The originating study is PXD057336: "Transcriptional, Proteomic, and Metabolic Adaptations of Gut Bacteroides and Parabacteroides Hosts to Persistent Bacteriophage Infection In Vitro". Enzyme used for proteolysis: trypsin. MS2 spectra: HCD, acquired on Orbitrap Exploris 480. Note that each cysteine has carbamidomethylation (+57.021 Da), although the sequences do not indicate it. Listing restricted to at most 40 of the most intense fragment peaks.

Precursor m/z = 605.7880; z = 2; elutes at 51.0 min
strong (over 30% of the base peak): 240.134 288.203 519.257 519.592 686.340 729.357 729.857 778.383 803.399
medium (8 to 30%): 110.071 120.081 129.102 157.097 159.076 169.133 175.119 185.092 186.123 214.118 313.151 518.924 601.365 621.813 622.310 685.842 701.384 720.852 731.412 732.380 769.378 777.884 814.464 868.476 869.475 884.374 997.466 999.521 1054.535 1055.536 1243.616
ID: NVLGYTDADSR (90%)
Calculated monoisotopic mass: 1209.5626 Da | Precursor error: -0.9 ppm | Cleavages seen: 3 of 10 | Observed mass: 1209.561 Da | Order taken from the database: N1-V2, G4-S10
Assigned peaks: 175.12 y1, 186.12 a2, 214.12 b2, 884.37 y8, 997.47 y9